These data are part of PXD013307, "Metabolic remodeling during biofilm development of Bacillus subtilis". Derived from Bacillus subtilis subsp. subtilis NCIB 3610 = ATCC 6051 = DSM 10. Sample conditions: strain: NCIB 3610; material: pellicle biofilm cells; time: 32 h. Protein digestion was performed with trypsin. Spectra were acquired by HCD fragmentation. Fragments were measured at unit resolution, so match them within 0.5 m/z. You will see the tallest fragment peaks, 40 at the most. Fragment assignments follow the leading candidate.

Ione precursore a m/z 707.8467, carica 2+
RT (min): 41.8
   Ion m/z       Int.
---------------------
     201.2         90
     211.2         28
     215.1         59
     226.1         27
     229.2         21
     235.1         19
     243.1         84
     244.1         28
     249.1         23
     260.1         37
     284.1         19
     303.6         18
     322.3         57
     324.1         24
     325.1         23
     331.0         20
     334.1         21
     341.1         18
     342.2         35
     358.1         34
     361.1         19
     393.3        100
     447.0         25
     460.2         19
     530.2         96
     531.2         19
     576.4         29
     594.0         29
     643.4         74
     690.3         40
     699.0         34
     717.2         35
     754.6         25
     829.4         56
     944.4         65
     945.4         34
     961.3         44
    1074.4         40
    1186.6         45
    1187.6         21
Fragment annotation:
a2: 201.2
b2-H2O: 211.2
b2: 229.2
y2 or y5 2+: 322.3
y3: 393.3
y4: 530.2
y4 iso1: 531.2
y9 2+: 594.0
y5: 643.4
prec-H2O 2+: 699.0
y6: 829.4
y7: 944.4
y7 iso1: 945.4
y9: 1186.6
y9 iso1: 1187.6
Proposed peptides:
* EVNQDWLHAFR [99%]
Modifications: none; Elemental formula: C64H91N19O18; Monoisotopic mass: 1413.6789 Da; Backbone bonds with an ion: 6 of 10; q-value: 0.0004; Protein match: Glycine oxidase (thiO, O31616); Observed mass: 1413.679 Da